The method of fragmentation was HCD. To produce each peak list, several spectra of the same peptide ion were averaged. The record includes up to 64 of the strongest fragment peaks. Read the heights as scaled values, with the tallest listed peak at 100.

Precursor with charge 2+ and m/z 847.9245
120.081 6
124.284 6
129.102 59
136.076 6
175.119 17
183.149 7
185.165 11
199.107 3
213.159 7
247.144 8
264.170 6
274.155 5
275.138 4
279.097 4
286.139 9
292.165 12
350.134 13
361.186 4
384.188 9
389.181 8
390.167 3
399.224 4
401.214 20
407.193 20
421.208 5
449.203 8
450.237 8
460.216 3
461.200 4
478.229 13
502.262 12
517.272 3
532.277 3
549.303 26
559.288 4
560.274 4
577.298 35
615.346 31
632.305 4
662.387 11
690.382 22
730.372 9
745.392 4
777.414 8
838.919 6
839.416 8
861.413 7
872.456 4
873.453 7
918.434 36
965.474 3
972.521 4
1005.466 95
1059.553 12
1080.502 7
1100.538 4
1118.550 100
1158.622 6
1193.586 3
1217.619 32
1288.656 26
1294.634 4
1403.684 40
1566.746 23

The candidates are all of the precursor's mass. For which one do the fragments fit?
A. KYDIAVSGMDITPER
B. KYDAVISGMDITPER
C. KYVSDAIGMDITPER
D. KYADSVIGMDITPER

Option B: KYDAVISGMDITPER. The b and y ion matches total 19 for A, 23 for B, 16 for C and 17 for D.

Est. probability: 99%
Interpreted peaks:
1118.550 → y10
1005.466 → y9
1403.684 → y13
918.434 → y8
577.298 → b5
1217.619 → y11
615.346 → y5
549.303 → a5
1288.656 → y12
1566.746 → y14
690.382 → b6
407.193 → b3
401.214 → y3
175.119 → y1
350.134 → internal YDA
478.229 → b4
502.262 → y4
292.165 → b2
662.387 → a6
185.165 → internal VI-CO
384.188 → y3-NH3
286.139 → internal DAV
730.372 → y6
389.181 → b3-H2O
450.237 → a4
449.203 → internal YDAV
777.414 → b7
839.416 → precursor-NH3^2
1080.502 → b10
861.413 → y7
213.159 → internal VI
264.170 → a2
838.919 → precursor-H2O^2
136.076 → Imm-Y
274.155 → b2-H2O
1294.634 → b12
461.200 → b4-NH3
399.224 → internal DAVI
559.288 → b5-H2O
275.138 → b2-NH3
1100.538 → y10-H2O
560.274 → b5-NH3
279.097 → internal YD
460.216 → b4-H2O
199.107 → internal TP
390.167 → b3-NH3
1193.586 → b11
965.474 → b9